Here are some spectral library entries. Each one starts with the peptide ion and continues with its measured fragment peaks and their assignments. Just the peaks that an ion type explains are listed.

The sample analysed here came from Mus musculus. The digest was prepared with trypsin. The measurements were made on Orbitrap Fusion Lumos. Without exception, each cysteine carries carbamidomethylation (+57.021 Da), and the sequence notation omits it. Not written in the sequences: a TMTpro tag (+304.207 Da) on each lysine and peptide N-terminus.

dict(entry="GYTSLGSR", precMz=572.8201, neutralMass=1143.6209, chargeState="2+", peaks=[(112.088, 215, "Imm-R-NH3"), (136.076, 208, "Imm-Y"), (158.093, 339, "y1-NH3"), (175.120, 999, "y1"), (245.126, 169, "y2-NH3"), (302.148, 227, "y3-NH3"), (305.216, 204, "tag ion"), (432.257, 125, "y4"), (519.293, 177, "y5"), (525.301, 130, "b2"), (608.337, 124, "b3-H2O"), (626.350, 207, "b3"), (695.371, 207, "b4-H2O"), (713.380, 399, "b4")])
Est. probability: 99%